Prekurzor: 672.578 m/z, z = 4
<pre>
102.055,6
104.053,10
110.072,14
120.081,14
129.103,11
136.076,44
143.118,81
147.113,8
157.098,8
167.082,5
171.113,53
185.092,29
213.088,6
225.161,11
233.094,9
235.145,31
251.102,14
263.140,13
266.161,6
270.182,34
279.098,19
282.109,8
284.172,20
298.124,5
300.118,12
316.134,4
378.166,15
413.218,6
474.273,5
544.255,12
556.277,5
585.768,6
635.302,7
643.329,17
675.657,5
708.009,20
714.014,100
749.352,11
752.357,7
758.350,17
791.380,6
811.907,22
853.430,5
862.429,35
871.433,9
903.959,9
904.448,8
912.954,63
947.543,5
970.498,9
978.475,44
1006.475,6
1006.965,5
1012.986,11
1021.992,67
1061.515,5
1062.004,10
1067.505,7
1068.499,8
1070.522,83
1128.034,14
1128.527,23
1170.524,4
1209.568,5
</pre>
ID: GLVYDPSMTTGFRYEVLDVMEHK 0.99
Molecular formula: C120H183N29O37S2
Calculated mass: 2686.2771 Da
Explained intensity: 91%
Bond coverage: 17 of 22
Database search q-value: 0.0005
Protein match: Fructose-1,6-bisphosphate aldolase/phosphatase (fbp, Q6M0F4)
Species: Methanococcus maripaludis
Precursor neutral mass: 2686.283 Da
Order taken from the database: G1-L2, G11-E15
Labelled peaks:
- y18+++, 714.014
- y18++, 1070.522
- a2, 143.118
- y17++, 1021.992
- y15++, 912.954
- b2, 171.113
- Imm-Y, 136.076
- y16++, 978.475
- y14++, 862.429
- b3, 270.182
- VY-CO internal, 235.145
- PS internal, 185.092
- y19++ 13C, 1128.527
- y13++, 811.907
- y2, 284.172
- YD internal, 279.098
- y6, 758.350
- y5, 643.329
- VYD internal, 378.166
- Imm-H, 110.072
- Imm-F, 120.081
- YD-CO internal, 251.102
- y19++, 1128.034
- VY internal, 263.140
- DPS internal, 300.118
- y4, 544.255
- y1-H2O, 129.103
- y17-H2O++, 1012.986
- y18-NH3++, 1062.004
- Imm-M, 104.053
- y7, 871.433
- y8, 970.498
- MT internal, 233.094
- y15-H2O++, 903.959
- y15-NH3++, 904.448
- DPS-H2O internal, 282.109
- PS-CO internal, 157.098
- y1, 147.113
- y19+++, 752.357
- y3, 413.218
- DP internal, 213.088
- Imm-E, 102.055
- y2-H2O, 266.161
- PS-H2O internal, 167.082
- y18-H2O++, 1061.515
- PSM-H2O internal, 298.124
- y20++, 1209.568
- y7-H2O, 853.430
- PSM internal, 316.134

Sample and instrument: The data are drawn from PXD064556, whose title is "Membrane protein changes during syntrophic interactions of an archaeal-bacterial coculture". Species in the dataset: Nitratidesulfovibrio vulgaris str. Hildenborough and Methanococcus maripaludis S2. Sample conditions: treatment: monoculture; material: whole cells; medium: CCMA medium, anaerobic, 37 °C; time: stationary phase. Proteins were cut into peptides with trypsin. MS instrument: Orbitrap Exploris 480 | fragmentation: HCD.